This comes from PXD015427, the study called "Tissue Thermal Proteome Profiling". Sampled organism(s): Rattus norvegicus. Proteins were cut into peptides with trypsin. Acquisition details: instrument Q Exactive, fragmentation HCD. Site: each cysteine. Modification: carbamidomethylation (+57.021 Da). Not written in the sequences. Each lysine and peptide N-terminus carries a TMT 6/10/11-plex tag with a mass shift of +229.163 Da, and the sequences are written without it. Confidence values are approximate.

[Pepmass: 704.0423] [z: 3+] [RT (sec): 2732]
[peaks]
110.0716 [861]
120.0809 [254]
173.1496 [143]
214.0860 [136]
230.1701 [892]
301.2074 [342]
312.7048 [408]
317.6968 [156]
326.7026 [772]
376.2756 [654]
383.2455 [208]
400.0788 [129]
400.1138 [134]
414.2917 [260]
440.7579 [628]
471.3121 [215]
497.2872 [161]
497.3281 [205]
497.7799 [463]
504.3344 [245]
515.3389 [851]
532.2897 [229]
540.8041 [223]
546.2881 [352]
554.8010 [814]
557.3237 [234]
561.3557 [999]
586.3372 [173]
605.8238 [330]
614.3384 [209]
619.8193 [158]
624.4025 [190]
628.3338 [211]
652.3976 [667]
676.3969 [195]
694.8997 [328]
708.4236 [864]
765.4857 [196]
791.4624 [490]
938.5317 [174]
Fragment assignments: Imm-H at 110.0716, Imm-F at 120.0809, cleaved tag at 230.1701, b1 at 301.2074, b4-H2O++ at 317.6968, b4++ at 326.7026, y1 at 376.2756, b5++ at 383.2455, b2 at 414.2917, b6++ at 440.7579, b3-H2O at 497.3281, b7++ at 497.7799, y2 at 504.3344, b3 at 515.3389, b8-NH3++ at 546.2881, b8++ at 554.8010, y3 at 561.3557, b9-NH3++ at 619.8193, a4 at 624.4025, b9++ at 628.3338, b4 at 652.3976, y4 at 708.4236, b5 at 765.4857, y5-CH4SO at 791.4624, y6-CH4SO at 938.5317
Assignment: AITHLN[Deamidated]NNFM[Oxidation]FGQK
Chance of being right: 80%
Runners-up: AITHLNN[Deamidated]NFM[Oxidation]FGQK [10%]; AITHLNNN[Deamidated]FM[Oxidation]FGQK [10%]
The site of the modification is ambiguous.
Source protein: Heterogeneous nuclear ribonucleoprotein L (Hnrnpl, F1LQ48)
Location: 469-482
Precursor neutral mass: 2109.105 Da